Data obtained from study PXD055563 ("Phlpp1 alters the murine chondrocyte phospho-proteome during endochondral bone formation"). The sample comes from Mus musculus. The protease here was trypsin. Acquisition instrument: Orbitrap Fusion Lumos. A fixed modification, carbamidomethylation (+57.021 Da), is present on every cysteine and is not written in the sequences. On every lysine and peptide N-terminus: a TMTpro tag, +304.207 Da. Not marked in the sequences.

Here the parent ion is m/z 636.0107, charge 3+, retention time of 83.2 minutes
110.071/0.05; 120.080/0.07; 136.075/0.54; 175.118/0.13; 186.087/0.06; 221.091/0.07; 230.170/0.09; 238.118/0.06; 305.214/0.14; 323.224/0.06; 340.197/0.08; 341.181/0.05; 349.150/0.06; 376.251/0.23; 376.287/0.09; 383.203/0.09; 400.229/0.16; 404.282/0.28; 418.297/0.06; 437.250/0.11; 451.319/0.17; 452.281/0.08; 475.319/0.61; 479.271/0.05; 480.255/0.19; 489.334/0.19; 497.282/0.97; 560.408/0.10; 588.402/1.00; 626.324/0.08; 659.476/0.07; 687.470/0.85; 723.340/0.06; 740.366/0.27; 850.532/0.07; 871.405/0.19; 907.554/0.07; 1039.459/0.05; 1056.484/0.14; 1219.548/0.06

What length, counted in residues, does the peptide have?
Residue count: 15.

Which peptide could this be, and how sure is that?
1) VALVYGQMNEPPGAR - 0.99

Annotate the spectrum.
[(136.08, "Imm-Y"), (175.12, "y1+"), (186.09, "internal GQ"), (221.09, "internal YG"), (305.21, "cleaved tag"), (349.15, "internal YGQ"), (376.29, "a1+"), (383.20, "y4-NH3+"), (400.23, "y4+"), (404.28, "b1+"), (475.32, "b2+"), (480.26, "y5-NH3+"), (497.28, "y5+"), (560.41, "a3+"), (588.40, "b3+"), (626.32, "y6+"), (659.48, "a4+"), (687.47, "b4+"), (723.34, "y7-NH3+"), (740.37, "y7+"), (850.53, "b5+"), (871.41, "y8+"), (907.55, "b6+"), (1039.46, "y10-NH3+"), (1056.48, "y10+"), (1219.55, "y11+")]

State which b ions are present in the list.
b1, b2, b3, b4, b5 and b6.

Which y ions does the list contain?
y1, y4, y5, y6, y7, y8, y10 and y11.